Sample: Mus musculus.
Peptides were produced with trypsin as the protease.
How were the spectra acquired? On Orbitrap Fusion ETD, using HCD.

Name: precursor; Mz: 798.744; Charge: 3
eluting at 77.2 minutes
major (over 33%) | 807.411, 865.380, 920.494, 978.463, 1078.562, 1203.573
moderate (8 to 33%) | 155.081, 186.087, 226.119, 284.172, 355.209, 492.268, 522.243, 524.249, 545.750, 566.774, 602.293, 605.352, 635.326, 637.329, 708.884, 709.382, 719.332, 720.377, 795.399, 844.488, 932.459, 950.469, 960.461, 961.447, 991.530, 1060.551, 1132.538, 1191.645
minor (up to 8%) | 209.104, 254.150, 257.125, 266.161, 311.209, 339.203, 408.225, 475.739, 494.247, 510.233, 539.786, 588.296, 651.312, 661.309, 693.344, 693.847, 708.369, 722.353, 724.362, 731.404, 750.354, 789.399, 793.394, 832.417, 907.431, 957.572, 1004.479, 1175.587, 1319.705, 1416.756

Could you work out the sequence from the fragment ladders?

Given a precursor m/z of 798.744 and a charge of 3+, the neutral mass equals 2393.210 Da.

The y series is read from the C-terminus and starts from water plus a proton (19.018):
y2 284.172: +265.154 = a gap, perhaps H + K
y3 355.209: +71.037 = A
y4 492.268: +137.059 = H
y5 605.352: +113.084 = L/I
y6 720.377: +115.025 = D
y7 807.411: +87.034 = S
y8 920.494: +113.083 = L/I
y9 991.530: +71.036 = A
y10 1078.562: +87.032 = S
y11 1191.645: +113.083 = L/I
y? 1319.705: +128.060 = a gap, perhaps Q, or A + G
y? 1416.756: +97.051 = P
Last y ion to whole peptide (MH+): 977.46 = an open gap

b-ion series, N-terminus onward, starting at 1.007 (a proton):
b2 186.087: +185.080 = a gap, perhaps A + N, or G + Q
b3 257.125: +71.038 = A
b? 522.243: +265.118 = a gap, perhaps H + Q
b? 635.326: +113.083 = L/I
b? 750.354: +115.028 = D
b? 865.380: +115.026 = D
b? 978.463: +113.083 = L/I
b? 1132.538: +154.075 = a gap, perhaps G + P
b? 1203.573: +71.035 = A

Joining the ladders at b 1132.538 and y 1319.705: 57.02 = G

That gives <gap 185.080>A<gap 265.118>LDDLPGALSALSDLHA<gap 265.154>; these steps do not settle the rest. Mass does not tell L from I, so L stands for either.

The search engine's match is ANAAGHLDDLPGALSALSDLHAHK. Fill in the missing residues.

- AN: calculated 185.080, observed 185.080
- AGH: calculated 265.117, observed 265.118
- HK: calculated 265.154, observed 265.154
The peptide's calculated mass is 2393.209 Da.

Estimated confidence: 0.99
Fragment ions: b(10) (978.463) | y(10) (1078.562) | y(7) (807.411) | b(9) (865.380) | y(8) (920.494) | b(13) (1203.573) | y(9) (991.530) | int. PGA (226.119) | b(13)(2+) (602.293) | y(5) (605.352) | a(10) (950.469) | b(12)(2+) (566.774) | int. PG (155.081) | y(11) (1191.645) | b(12) (1132.538) | y(6) (720.377) | y(4) (492.268) | b(6) (522.243) | y(2) (284.172) | y(3) (355.209) | b(10)-H2O (960.461) | y(14)(2+) iso1 (709.382) | b(7) (635.326) | y(10)-H2O (1060.551) | y(14)(2+) (708.884) | b(2) (186.087) | a(6) (494.247) | int. HA (209.104) | y(14) (1416.756) | y(10)(2+) (539.786) | b(3) (257.125) | y(13) (1319.705) | b(8) (750.354) | y(2)-H2O (266.161) | int. LPGA (339.203) | y(7)-H2O (789.399) | b(15)-H2O(2+) iso1 (693.847) | a(13) (1175.587) | b(15)-H2O(2+) (693.344)